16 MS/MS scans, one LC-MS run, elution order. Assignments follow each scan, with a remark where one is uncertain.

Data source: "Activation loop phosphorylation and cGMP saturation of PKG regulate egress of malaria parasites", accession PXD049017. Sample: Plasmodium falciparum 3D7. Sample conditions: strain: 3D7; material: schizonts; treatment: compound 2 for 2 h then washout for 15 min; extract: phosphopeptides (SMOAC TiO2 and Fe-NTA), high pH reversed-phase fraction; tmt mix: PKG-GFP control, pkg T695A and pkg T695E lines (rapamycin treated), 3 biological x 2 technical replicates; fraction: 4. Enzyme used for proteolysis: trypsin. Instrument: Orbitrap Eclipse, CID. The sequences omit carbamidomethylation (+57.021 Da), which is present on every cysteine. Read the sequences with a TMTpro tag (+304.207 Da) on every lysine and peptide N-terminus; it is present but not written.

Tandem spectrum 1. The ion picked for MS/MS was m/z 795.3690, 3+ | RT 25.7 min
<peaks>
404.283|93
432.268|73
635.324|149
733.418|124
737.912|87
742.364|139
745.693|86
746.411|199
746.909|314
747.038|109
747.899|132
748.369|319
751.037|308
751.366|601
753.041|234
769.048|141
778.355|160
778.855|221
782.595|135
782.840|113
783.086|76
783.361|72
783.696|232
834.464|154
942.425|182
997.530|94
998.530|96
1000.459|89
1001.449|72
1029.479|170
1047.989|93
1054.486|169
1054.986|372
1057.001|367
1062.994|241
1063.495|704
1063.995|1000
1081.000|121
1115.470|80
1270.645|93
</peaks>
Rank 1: VNNTTYSNASNSNNS(ph)TRR
Certainty: possible, 40%
Alternative assignments: VNNTTYSNASNS(ph)NNSTRR (unlikely, 25%); VNNTTYSNAS(ph)NSNNSTRR (unlikely, 15%); VNNTTYSNASNSNNST(ph)RR (unlikely, 5%); anything else (unlikely, 15%)
The doubt is over which residue is modified.
Taxon: Plasmodium falciparum
Peak labels for the leading candidate: b5 at 834.464, b4 at 733.418, b6+i at 998.530, b6 at 997.530, b1 at 404.283, y9 at 1115.470, y3 at 432.268

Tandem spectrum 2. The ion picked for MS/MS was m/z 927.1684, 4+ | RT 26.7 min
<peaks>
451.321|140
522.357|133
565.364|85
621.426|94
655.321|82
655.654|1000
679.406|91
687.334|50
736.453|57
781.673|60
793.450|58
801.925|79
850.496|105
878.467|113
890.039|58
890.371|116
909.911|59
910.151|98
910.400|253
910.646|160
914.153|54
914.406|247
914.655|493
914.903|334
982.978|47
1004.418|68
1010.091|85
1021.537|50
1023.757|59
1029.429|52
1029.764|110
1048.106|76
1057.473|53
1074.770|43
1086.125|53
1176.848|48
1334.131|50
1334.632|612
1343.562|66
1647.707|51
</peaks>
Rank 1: SNQYVNEHNGNHGNNENDNNDNNNNNK
Certainty: possible, 60%
Alternative assignments: anything else (possible, 40%)
Peak labels: y13-17^2 at 910.400, y1 at 451.321, b5-18 at 878.467, y3 at 679.406, y2 at 565.364, y4 at 793.450, y6 at 1021.537

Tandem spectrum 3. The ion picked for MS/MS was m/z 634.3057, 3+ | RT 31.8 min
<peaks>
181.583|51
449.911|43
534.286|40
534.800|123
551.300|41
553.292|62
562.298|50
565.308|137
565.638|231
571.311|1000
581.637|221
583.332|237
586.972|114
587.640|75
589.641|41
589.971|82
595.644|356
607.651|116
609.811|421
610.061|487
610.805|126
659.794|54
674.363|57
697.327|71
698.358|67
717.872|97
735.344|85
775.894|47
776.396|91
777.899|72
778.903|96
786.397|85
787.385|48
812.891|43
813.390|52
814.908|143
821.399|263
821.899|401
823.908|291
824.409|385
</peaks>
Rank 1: NS(ph)CSLTRDTIHGR
Certainty: possible, 55%
Alternative assignments: NSCS(ph)LTRDTIHGR (possible, 40%)
The doubt is over which residue is modified.
Taxon: Plasmodium falciparum
Peak labels for the leading candidate: y5 at 583.332, b12-98^2 at 814.908, b8-98^2 at 610.805, y9^2 at 534.800, b10-98^2 at 717.872, b4-98 at 735.344, b11-98^2 at 786.397, y6 at 698.358, b7-98^2 at 553.292, b8^2 at 659.794

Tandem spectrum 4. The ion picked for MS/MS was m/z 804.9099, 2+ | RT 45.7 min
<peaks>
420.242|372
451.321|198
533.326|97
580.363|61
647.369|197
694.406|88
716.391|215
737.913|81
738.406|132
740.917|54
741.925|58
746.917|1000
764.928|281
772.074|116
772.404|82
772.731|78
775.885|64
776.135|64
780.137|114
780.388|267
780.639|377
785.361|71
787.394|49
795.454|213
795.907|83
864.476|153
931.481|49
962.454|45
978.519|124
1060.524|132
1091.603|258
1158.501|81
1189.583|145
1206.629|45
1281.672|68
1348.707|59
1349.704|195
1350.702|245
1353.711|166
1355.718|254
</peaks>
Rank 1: DLNS(ph)TNEK
Certainty: confident, 98%
Theoretical neutral mass: 1607.8053 Da | Precursor mass error: -0.0 ppm | Explained intensity: 39% | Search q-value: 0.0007 | Taxon: Plasmodium falciparum
Peak labels: b1 at 420.242, y7-98 at 1091.603, b4-98 at 716.391, y4 at 795.454, y1 at 451.321, b3 at 647.369, y5-98 at 864.476, y7 at 1189.583, b7-98 at 1060.524, y6-98 at 978.519, b2 at 533.326, y3 at 694.406, parent-18^2 at 795.907, b7 at 1158.501, y2 at 580.363, b6-98 at 931.481, y5 at 962.454

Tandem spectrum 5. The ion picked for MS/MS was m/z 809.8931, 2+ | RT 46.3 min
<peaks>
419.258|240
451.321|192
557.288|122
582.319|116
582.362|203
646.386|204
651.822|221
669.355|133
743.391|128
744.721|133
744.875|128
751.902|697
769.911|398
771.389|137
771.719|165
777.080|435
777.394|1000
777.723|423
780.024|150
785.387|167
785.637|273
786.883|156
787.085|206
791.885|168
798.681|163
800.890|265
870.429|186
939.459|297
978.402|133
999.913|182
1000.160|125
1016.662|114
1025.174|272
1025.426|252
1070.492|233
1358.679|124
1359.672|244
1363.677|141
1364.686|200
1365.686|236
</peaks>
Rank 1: NYSSNS(ph)MK
Certainty: probable, 85%
Alternative assignments: NYSS(ph)NSMK (unlikely, 10%)
The doubt is over which residue is modified.
Theoretical neutral mass: 1617.7719 Da | Precursor mass error: -0.2 ppm | Explained intensity: 20% | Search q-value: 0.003 | Taxon: Plasmodium falciparum
Peak labels for the leading candidate: b6-98 at 939.459, parent-18^2 at 800.890, b1 at 419.258, b7-98 at 1070.492, y2 at 582.362, y1 at 451.321, b5 at 870.429, b3 at 669.355, b2 at 582.319

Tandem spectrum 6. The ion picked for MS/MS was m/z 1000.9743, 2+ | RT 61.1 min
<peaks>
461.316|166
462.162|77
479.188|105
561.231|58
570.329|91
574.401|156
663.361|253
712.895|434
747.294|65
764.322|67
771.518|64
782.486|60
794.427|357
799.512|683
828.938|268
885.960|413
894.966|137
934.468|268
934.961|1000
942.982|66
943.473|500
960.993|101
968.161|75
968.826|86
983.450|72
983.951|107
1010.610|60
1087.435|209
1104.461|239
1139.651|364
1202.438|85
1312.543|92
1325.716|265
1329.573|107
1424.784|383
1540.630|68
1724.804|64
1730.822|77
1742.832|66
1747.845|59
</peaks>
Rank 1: RLPQPNEGEVYS(ph)NN
Certainty: confident, 99%
Theoretical neutral mass: 1999.9325 Da | Precursor mass error: +0.8 ppm | Explained intensity: 60% | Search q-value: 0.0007 | Taxon: Plasmodium falciparum
Peak labels: b4 at 799.512, b10^2 at 712.895, b13-98^2 at 885.960, b10 at 1424.784, b7 at 1139.651, b11^2 at 794.427, b12-98^2 at 828.938, b9 at 1325.716, b9^2 at 663.361, y10-98 at 1104.461, b1 at 461.316, b2 at 574.401, y12-98 at 1329.573, y4-98 at 479.188, b7^2 at 570.329, y10 at 1202.438, y13 at 1540.630, y7-98 at 764.322, a4 at 771.518, b4-17 at 782.486, b6 at 1010.610

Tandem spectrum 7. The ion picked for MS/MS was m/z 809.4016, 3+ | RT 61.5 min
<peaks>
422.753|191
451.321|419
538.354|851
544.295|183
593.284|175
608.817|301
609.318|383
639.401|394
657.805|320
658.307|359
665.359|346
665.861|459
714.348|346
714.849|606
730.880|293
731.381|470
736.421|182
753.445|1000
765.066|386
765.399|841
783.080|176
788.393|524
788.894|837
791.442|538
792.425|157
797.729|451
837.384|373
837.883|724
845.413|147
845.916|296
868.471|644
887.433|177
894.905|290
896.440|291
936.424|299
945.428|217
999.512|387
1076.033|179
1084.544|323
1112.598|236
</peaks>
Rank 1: RLSNS(ph)NEELMDNTSK
Certainty: likely, 80%
Alternative assignments: RLS(ph)NSNEELMDNTSK (unlikely, 20%)
The doubt is over which residue is modified.
Taxon: Plasmodium falciparum
Peak labels for the leading candidate: y4 at 753.445, y2 at 538.354, b11-98^2+i at 788.894, b11^2+i at 837.883, y5 at 868.471, b11-98^2 at 788.393, b10-98^2+i at 731.381, b9-98^2+i at 665.861, y1 at 451.321, y3 at 639.401, y6 at 999.512, b8-98^2+i at 609.318, b11^2 at 837.384, b8^2+i at 658.307, b9-98^2 at 665.359, b9^2 at 714.348, b8^2 at 657.805, b8-98^2 at 608.817, b12-98^2+i at 845.916, b10-98^2 at 730.880, y7 at 1112.598, b5-98^2 at 422.753, b7-98^2 at 544.295, y4-17 at 736.421, b7^2 at 593.284, b12-98^2 at 845.413

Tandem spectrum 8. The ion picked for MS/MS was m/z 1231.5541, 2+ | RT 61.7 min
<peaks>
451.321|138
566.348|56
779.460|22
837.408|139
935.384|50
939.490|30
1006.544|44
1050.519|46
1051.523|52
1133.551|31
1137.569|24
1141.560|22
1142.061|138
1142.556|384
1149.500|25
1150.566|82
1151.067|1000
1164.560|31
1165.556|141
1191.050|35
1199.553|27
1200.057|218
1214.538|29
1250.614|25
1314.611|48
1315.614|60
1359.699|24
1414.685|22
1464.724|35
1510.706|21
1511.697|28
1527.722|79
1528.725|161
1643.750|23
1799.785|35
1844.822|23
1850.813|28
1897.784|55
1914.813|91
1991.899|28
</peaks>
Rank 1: SFS(ph)NDNVNNM(ox)CNVDK
Certainty: possible, 55%
Alternative assignments: S(ph)FSNDNVNNM(ox)CNVDK (possible, 45%)
The doubt is over which residue is modified.
Taxon: Plasmodium falciparum
Peak labels for the leading candidate: b5-98 at 837.408, y1 at 451.321, y10 at 1527.722, y8+i at 1315.614, y2 at 566.348, b7-98+i at 1051.523, b5 at 935.384, y8 at 1314.611, b7-98 at 1050.519, b8-98 at 1164.560, y5 at 939.490, y10-17+i at 1511.697, parent-64^2 at 1199.553, y8-64 at 1250.614, y4 at 779.460, y10-17 at 1510.706

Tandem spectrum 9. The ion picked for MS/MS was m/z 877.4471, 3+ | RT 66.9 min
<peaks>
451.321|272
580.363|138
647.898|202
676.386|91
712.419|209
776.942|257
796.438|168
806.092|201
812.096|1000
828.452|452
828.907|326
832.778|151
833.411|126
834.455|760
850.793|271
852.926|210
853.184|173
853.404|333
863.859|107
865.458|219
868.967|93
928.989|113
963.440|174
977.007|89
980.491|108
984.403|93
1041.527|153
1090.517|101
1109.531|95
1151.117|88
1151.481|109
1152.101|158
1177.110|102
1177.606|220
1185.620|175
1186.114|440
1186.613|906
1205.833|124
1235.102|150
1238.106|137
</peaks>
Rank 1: EELSVKEEDS(ph)SEEK
Certainty: probable, 95%
Theoretical neutral mass: 2629.3193 Da | Precursor mass error: +0.1 ppm | Explained intensity: 35% | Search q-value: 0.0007
Peak labels: b9^2 at 834.455, y1 at 451.321, b8^2 at 776.942, y5-98 at 865.458, b7^2 at 712.419, b6^2 at 647.898, y5 at 963.440, y4 at 796.438, b13-98^2 at 1041.527, y2 at 580.363, y11-98^2 at 928.989, y6-98 at 980.491, b13^2 at 1090.517, y7-98 at 1109.531, b10-98^2 at 868.967, b3 at 676.386, b12-98^2 at 977.007

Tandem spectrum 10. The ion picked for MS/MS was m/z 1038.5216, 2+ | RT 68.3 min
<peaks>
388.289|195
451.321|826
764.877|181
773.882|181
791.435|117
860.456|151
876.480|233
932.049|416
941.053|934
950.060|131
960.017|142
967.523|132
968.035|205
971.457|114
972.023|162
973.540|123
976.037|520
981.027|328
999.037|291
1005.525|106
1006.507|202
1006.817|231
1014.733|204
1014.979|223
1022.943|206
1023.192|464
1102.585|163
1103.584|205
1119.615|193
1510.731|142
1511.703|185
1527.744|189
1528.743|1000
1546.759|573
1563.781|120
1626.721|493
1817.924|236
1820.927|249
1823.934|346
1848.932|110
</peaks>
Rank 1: RESNS(ph)IEYFDK
Certainty: probable, 95%
Theoretical neutral mass: 2075.0222 Da | Precursor mass error: +3.1 ppm | Explained intensity: 19% | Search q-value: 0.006 | Taxon: Plasmodium falciparum
Peak labels: y1 at 451.321, y4 at 876.480, b7-98+i at 1103.584, b10-98 at 1527.744, b7-98 at 1102.585, b5-98 at 860.456, b6-98 at 973.540, b4 at 791.435, y5 at 1005.525

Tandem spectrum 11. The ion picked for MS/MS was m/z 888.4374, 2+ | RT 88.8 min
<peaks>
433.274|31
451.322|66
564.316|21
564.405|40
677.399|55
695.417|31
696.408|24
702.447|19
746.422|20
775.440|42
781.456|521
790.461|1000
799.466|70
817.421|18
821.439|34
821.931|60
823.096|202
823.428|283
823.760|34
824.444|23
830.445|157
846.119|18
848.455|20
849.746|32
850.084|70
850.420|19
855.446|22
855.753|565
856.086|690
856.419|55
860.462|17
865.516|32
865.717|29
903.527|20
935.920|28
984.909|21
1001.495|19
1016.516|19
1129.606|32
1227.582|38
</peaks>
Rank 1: QMLS(ph)NS(ph)SLK
Certainty: possible, 55%
Alternative assignments: QMLS(ph)NSS(ph)LK (unlikely, 30%); anything else (unlikely, 15%)
The doubt is over which residue is modified.
Taxon: Plasmodium falciparum
Peak labels for the leading candidate: y1 at 451.322, b3 at 677.399, y2 at 564.405, b8-98 at 1227.582, b1 at 433.274, b2 at 564.316, b4-98 at 746.422, y6-98 at 1001.495, b5-98 at 860.462

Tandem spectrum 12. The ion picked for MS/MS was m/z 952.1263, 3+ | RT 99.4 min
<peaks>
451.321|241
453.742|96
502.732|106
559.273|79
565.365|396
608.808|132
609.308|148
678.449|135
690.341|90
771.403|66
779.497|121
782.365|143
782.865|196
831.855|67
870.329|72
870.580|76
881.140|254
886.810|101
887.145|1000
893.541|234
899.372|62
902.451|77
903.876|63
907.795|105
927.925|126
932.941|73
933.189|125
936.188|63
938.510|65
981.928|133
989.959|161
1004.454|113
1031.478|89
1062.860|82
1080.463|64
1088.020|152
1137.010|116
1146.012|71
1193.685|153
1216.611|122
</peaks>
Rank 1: RNS(ph)FDLVYS(ph)DSNVNTINK
Certainty: probable, 90%
Alternative assignments: RNS(ph)FDLVY(ph)SDSNVNTINK (unlikely, 5%)
The doubt is over which residue is modified.
Theoretical neutral mass: 2853.3597 Da | Precursor mass error: -0.9 ppm | Explained intensity: 47% | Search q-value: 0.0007 | Taxon: Plasmodium falciparum
Peak labels for the leading candidate: y2 at 565.365, y1 at 451.321, y5 at 893.541, b10-98^2+i at 782.865, y8 at 1193.685, b7^2+i at 609.308, b10-98^2 at 782.365, y3 at 678.449, b7^2 at 608.808, b7 at 1216.611, y4 at 779.497, b16-17^2 at 1137.010, b5 at 1004.454, b5^2 at 502.732, b5-98^2 at 453.742, b8^2 at 690.341, b6^2 at 559.273, b15-17^2 at 1080.463

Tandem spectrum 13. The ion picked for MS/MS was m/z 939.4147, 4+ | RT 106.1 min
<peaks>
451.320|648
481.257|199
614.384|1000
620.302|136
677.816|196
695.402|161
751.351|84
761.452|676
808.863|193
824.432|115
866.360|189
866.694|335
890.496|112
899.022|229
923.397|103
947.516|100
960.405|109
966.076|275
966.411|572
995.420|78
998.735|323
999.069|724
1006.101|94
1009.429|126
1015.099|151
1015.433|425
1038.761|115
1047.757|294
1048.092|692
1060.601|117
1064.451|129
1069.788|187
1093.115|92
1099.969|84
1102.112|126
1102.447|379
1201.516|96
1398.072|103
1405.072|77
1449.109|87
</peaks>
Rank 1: IYNHEYDDFDEDEHAS(ph)TNDLGEFYK
Certainty: likely, 65%
Alternative assignments: IYNHEYDDFDEDEHAST(ph)NDLGEFYK (unlikely, 30%)
The doubt is over which residue is modified.
Taxon: Plasmodium falciparum
Peak labels for the leading candidate: y2 at 614.384, b22^3+i at 999.069, b23^3+i at 1048.092, y3 at 761.452, y1 at 451.320, b24^3+i at 1102.447, b22^3 at 998.735, b23^3 at 1047.757, b19^3 at 899.022, b5^2 at 481.257, b8^2 at 677.816, b10^2 at 808.863, b3 at 695.402, b7^2 at 620.302, b24^3 at 1102.112, y6 at 1060.601, y4 at 890.496, y5 at 947.516, b9^2 at 751.351, b13^2 at 995.420

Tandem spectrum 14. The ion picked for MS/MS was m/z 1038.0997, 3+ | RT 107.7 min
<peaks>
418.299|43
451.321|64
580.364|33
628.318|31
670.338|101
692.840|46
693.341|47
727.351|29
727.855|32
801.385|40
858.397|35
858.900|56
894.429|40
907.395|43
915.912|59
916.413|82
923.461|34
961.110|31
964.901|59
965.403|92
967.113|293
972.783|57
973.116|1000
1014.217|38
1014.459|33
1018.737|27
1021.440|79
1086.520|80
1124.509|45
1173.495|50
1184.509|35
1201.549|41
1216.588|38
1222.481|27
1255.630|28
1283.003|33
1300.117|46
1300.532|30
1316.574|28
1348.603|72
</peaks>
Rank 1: SYDSHTFIES(ph)FDDYS(ph)CNEK
Certainty: confident, 99%
Theoretical neutral mass: 3111.2743 Da | Precursor mass error: +0.9 ppm | Explained intensity: 38% | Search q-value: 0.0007 | Taxon: Plasmodium falciparum
Peak labels: b3 at 670.338, b13^2+i at 965.403, b13-98^2+i at 916.413, y6-98 at 1086.520, y5 at 1021.440, y1 at 451.321, b13-98^2 at 915.912, b13^2 at 964.901, b12-98^2+i at 858.900, b9^2+i at 693.341, b9^2 at 692.840, b12^2 at 907.395, y7-98 at 1201.549, b5 at 894.429, y6 at 1184.509, b12-98^2 at 858.397, y5-98 at 923.461, y2 at 580.364, b10-98^2+i at 727.855, b8^2 at 628.318, b10-98^2 at 727.351, y8-98 at 1316.574, b8 at 1255.630

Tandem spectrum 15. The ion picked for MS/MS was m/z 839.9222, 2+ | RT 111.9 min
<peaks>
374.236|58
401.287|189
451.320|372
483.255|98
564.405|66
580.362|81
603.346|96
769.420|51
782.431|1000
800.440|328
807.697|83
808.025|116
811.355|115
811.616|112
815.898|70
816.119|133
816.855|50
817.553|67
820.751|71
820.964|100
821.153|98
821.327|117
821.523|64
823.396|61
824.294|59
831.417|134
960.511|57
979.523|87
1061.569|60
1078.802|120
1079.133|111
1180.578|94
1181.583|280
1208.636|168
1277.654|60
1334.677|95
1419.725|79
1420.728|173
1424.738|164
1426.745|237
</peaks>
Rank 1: S(ph)FTINESDLLR
Certainty: possible, 55%
Alternative assignments: SFT(ph)INESDLLR (unlikely, 5%); anything else (possible, 40%)
The doubt is over which residue is modified.
Peak labels for the leading candidate: y3 at 401.287, parent-17^2 at 831.417, y5 at 603.346, b8-98 at 1180.578

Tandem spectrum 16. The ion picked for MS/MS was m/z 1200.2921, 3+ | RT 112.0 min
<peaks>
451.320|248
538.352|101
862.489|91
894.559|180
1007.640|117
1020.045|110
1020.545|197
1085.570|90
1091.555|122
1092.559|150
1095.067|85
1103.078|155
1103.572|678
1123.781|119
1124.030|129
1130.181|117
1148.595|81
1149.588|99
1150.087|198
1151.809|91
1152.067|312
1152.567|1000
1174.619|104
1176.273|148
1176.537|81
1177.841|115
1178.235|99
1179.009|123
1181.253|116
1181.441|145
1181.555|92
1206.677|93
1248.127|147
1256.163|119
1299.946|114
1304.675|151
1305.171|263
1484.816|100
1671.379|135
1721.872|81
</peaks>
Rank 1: DDTLINDTIGKEDEEGGT(ph)IGTVVSK
Certainty: probable, 85%
Alternative assignments: anything else (unlikely, 15%)
Theoretical neutral mass: 3597.8484 Da | Precursor mass error: +1.7 ppm | Explained intensity: 20% | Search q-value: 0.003 | Taxon: Plasmodium falciparum
Peak labels: y1 at 451.320, b13^2+i at 1020.545, y6 at 894.559, b7+i at 1092.559, b7 at 1091.555, y7 at 1007.640, b13^2 at 1020.045, y2 at 538.352, b5 at 862.489